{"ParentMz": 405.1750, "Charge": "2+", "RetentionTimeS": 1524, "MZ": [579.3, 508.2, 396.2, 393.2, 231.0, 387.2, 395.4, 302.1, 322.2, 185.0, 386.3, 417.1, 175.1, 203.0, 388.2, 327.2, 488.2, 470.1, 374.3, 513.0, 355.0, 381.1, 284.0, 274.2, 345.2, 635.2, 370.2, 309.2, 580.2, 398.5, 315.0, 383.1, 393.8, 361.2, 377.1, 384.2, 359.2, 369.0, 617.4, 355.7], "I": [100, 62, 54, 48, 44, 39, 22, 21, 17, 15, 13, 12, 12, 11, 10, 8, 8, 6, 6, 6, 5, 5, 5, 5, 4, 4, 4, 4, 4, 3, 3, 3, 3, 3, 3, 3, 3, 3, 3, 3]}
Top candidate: DDADAFR (confidence 99%)
Modified residues: none
Molecular formula: C33H48N10O14
Marked peaks: y5 (579.3); y4 (508.2); prec-H2O^2 (396.2); y3 (393.2); b2 (231.0); b3 (302.1); y2 (322.2); b4 (417.1); y1 (175.1); a2 (203.0); b5 (488.2); b5-H2O (470.1); b3-H2O (284.0); a3 (274.2); b6 (635.2); y5 isotope (580.2)

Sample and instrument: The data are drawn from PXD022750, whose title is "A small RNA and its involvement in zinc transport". Sample organism: Haloferax volcanii. Conditions of this sample: strain: H66; genotype: wild type; material: cells; extract: cytosolic fraction; medium: Hv-Ca medium with uracil; time: exponential phase (OD650 0.6-0.74). Enzymatic digestion was performed using trypsin. Tandem mass spectra were obtained on LTQ Orbitrap Velos by means of CID fragmentation. Fragment tolerance: 0.5 m/z.